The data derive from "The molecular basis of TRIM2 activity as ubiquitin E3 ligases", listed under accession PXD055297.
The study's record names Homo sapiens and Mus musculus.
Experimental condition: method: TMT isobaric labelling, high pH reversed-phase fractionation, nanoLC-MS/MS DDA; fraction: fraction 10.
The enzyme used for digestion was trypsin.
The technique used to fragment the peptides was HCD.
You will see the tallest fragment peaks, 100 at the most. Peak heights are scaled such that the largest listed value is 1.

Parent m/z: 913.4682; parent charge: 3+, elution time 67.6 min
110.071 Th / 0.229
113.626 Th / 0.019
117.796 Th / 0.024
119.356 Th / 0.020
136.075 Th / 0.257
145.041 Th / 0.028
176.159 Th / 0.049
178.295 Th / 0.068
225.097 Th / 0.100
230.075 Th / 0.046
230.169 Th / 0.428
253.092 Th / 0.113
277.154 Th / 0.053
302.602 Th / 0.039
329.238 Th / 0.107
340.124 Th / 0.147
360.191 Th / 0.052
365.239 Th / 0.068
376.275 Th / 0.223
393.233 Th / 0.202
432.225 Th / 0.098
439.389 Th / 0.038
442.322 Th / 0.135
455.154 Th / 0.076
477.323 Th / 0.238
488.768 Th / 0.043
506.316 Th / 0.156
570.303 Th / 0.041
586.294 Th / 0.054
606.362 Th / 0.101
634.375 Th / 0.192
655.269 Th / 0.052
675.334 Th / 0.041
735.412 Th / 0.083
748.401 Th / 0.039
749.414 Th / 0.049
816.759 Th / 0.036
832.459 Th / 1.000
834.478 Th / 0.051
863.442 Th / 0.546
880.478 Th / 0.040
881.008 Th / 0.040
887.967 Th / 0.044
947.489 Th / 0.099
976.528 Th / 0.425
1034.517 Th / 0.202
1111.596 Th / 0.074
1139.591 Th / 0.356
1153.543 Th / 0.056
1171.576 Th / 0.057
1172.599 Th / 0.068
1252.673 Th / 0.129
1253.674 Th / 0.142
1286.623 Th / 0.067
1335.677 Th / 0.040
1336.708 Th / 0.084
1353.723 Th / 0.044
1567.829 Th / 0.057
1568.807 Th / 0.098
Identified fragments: 376.28 [y(1)], 477.32 [y(2)], 606.36 [y(3)], 735.41 [y(4)], 832.46 [y(5)], 947.49 [y(6)], 1034.52 [y(7)], 1171.58 [y(8)], 586.29 [y(8)++], 393.23 [b(1)], 506.32 [b(2)], 634.38 [b(3)], 863.44 [b(5)], 976.53 [b(6)], 1139.59 [b(7)], 1252.67 [b(8)], 1353.72 [b(9)], 1567.83 [b(11)], 1336.71 [b(9)-NH3], 365.24 [a(1)], 1111.60 [a(7)], 225.10 [int HS], 230.08 [int ND], 253.09 [int DH], 277.15 [int LY], 340.12 [int DHS], 455.15 [int DHSD], 110.07 [imm(H)], 136.08 [imm(Y)], 230.17 [intact tag], 1253.67 [b(8) M+1]
Matches: {"[TMT6plex]-YLQNDLYITVDHSDPEETK[TMT6plex]": "99%"}
Molecular formula: C116[13C]8H190N26[15N]2O41
Bonds covered: 16 of 18
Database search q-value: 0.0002
Observed mass: 2737.383 Da
Order not fixed by the main ion series: N4-D5, V10-D11